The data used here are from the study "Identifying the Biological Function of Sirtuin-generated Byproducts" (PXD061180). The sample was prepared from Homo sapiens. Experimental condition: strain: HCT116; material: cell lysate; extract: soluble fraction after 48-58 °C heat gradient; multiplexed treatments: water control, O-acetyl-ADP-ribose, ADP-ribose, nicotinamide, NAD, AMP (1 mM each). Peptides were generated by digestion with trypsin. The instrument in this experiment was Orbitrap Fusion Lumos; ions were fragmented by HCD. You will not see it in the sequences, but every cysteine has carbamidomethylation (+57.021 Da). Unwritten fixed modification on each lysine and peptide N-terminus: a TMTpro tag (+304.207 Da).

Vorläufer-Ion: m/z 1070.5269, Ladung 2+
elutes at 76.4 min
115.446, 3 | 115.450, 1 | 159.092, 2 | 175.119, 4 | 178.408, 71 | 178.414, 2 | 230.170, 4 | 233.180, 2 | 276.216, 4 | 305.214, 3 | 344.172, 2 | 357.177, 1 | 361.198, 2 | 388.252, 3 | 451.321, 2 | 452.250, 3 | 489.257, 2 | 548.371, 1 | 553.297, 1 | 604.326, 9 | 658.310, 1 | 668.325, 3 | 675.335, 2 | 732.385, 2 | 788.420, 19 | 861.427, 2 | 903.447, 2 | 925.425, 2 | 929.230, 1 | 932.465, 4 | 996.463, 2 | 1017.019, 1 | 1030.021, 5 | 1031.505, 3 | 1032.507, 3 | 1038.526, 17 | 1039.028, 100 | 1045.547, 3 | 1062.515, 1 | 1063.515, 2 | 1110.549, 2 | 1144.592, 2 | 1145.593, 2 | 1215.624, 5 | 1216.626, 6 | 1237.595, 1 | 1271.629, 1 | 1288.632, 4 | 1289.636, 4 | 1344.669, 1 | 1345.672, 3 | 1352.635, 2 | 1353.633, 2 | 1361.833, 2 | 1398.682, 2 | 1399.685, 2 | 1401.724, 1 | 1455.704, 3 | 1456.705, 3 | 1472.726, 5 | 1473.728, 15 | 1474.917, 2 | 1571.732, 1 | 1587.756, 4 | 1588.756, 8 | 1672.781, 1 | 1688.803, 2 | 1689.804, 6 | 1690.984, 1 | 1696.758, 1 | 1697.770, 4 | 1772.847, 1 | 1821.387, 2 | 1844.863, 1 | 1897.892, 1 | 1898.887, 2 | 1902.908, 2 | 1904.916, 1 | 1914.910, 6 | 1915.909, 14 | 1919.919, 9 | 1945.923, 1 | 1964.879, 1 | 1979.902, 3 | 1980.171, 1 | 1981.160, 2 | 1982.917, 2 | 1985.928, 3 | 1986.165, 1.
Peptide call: M[Oxidation]TDQEAIQDLWQWR
Conf.: 99%
PTMs: oxidation on M1; Backbone bonds with an ion: 13 of 13; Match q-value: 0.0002; Species: Homo sapiens; Precursor neutral mass: 2139.039 Da
Marked peaks: W immonium at 159.092; y(1) at 175.119; cleaved tag at 305.214; y(2)-NH3 at 344.172; y(2) at 361.198; b(1) at 452.250; y(3) at 489.257; b(2) at 553.297; b(3)-CH4SO at 604.326; y(4)-NH3 at 658.310; b(3) at 668.325; y(4) at 675.335; b(4)-CH4SO at 732.385; y(5) at 788.420; b(5)-CH4SO at 861.427; y(6) at 903.447; b(5) at 925.425; b(6)-CH4SO at 932.465; b(6) at 996.463; y(7) at 1031.505; y(7) isotope at 1032.507; prec-CH4SO++ at 1038.526; b(7)-CH4SO at 1045.547; y(8) at 1144.592; y(8) isotope at 1145.593; y(9) at 1215.624; y(9) isotope at 1216.626; b(8) at 1237.595; b(9)-CH4SO at 1288.632; b(9)-CH4SO isotope at 1289.636; y(10) at 1344.669; b(9) at 1352.635; b(9) isotope at 1353.633; b(10)-CH4SO at 1401.724; y(11)-NH3 at 1455.704; y(11)-NH3 isotope at 1456.705; y(11) at 1472.726; y(12) at 1587.756; y(13) at 1688.803